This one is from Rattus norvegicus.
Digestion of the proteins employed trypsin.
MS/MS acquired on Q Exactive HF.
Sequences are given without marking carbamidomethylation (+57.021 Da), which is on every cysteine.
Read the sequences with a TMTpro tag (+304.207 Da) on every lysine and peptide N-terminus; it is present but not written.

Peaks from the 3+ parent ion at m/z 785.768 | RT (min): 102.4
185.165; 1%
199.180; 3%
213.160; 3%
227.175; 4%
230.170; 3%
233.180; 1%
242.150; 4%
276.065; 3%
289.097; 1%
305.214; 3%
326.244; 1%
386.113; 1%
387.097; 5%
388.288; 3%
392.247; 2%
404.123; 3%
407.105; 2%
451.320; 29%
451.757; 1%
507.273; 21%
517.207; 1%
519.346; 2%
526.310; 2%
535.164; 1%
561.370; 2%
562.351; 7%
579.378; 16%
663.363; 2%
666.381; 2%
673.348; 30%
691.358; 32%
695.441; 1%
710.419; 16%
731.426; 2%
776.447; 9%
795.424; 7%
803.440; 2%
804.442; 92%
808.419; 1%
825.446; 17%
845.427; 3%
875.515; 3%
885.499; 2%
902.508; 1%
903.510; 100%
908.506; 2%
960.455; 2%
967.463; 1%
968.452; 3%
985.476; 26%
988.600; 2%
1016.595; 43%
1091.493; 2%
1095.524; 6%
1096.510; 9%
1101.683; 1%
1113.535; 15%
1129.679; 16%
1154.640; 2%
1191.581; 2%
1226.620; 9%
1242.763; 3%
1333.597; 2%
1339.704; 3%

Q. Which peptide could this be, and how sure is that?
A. SDPSIVLLLQCDMQK [firm, 99%]

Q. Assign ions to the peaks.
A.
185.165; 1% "int. IV-CO"
199.180; 3% "int. LL-CO"
213.160; 3% "int. IV"
227.175; 4% "int. LL"
230.170; 3% "?"
233.180; 1% "?"
242.150; 4% "int. LQ"
276.065; 3% "int. CD"
289.097; 1% "int. QC"
305.214; 3% "cleaved tag"
326.244; 1% "int. IVL"
386.113; 1% "?"
387.097; 5% "?"
388.288; 3% "?"
392.247; 2% "b_1"
404.123; 3% "int. QCD"
407.105; 2% "int. CDM"
451.320; 29% "y_1"
451.757; 1% "?"
507.273; 21% "b_2"
517.207; 1% "int. LQCD"
519.346; 2% "?"
526.310; 2% "?"
535.164; 1% "int. QCDM"
561.370; 2% "y_2-H2O"
562.351; 7% "y_2-NH3"
579.378; 16% "y_2"
663.363; 2% "a_4"
666.381; 2% "?"
673.348; 30% "b_4-H2O"
691.358; 32% "b_4"
695.441; 1% "?"
710.419; 16% "y_3"
731.426; 2% "?"
776.447; 9% "a_5"
795.424; 7% "?"
803.440; 2% "?"
804.442; 92% "b_5"
808.419; 1% "y_4-NH3"
825.446; 17% "y_4"
845.427; 3% "?"
875.515; 3% "a_6"
885.499; 2% "b_6-H2O"
902.508; 1% "?"
903.510; 100% "b_6"
908.506; 2% "?"
960.455; 2% "?"
967.463; 1% "y_5-H2O"
968.452; 3% "y_5-NH3"
985.476; 26% "y_5"
988.600; 2% "a_7"
1016.595; 43% "b_7"
1091.493; 2% "?"
1095.524; 6% "y_6-H2O"
1096.510; 9% "y_6-NH3"
1101.683; 1% "a_8"
1113.535; 15% "y_6"
1129.679; 16% "b_8"
1154.640; 2% "?"
1191.581; 2% "?"
1226.620; 9% "y_7"
1242.763; 3% "b_9"
1333.597; 2% "?"
1339.704; 3% "y_8"